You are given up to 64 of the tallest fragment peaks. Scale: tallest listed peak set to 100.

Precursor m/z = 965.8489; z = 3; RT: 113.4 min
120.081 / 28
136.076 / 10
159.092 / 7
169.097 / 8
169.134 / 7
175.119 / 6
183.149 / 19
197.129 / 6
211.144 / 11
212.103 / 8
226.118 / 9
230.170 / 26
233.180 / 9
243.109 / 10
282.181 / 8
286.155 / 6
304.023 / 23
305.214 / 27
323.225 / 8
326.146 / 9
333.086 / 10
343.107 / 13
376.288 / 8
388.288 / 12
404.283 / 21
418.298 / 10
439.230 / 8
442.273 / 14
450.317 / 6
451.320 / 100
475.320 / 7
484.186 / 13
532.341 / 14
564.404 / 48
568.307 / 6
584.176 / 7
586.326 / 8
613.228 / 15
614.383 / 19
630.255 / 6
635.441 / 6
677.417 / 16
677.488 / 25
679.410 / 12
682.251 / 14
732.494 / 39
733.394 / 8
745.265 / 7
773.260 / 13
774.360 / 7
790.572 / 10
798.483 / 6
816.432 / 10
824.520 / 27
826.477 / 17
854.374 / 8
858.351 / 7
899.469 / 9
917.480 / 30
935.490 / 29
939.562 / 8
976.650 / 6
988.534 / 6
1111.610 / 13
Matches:
1. (tmtpro)-HGSFTTPPC(cam)EEC(cam)IVWLLLK(tmtpro) (near certain, 99%)
Modifications: a TMTpro tag on the N-terminus, carbamidomethylation on C9, carbamidomethylation on C12 and a TMTpro tag on K19; Formula: C120[13C]14H209N27[15N]4O35S2; Monoisotopic mass: 2894.5320 Da; Error: -2.5 ppm; Explained intensity: 44%; Backbone bonds with an ion: 11 of 18; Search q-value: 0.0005; Species: Rattus norvegicus; Termini: one end was not made by the enzyme; Order not shown by the fragments: G2-S3, P7-E11, I13-V14
Peak annotations:
* 120.081 = F immonium
* 159.092 = W immonium
* 305.214 = whole tag
* 442.273 = b1
* 451.320 = y1
* 484.186 = internal PPC(cam)E
* 564.404 = y2
* 586.326 = b3
* 613.228 = internal PPC(cam)EE
* 677.488 = y3
* 733.394 = b4
* 773.260 = internal PPC(cam)EEC(cam)
* 774.360 = b11 2+
* 790.572 = y4
* 816.432 = b5-H2O
* 854.374 = b12 2+
* 917.480 = b6-H2O
* 935.490 = b6
* 976.650 = y5

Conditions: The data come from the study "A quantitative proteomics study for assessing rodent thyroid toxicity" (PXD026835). The biological source of the sample is Rattus norvegicus. Tissue lysed in RIPA buffer with inhibitors; SP3 digestion with trypsin; TMTpro 16-plex labelling; two fractions; nano-LC (UltiMate 3000, NanoMate ESI) on Q Exactive HF, top-15 data-dependent acquisition. Sample conditions: strain: Wistar (RjHan:WI), male; material: liver; fraction: 1. Digestion was done with trypsin. MS/MS on Q Exactive HF, fragmentation by HCD.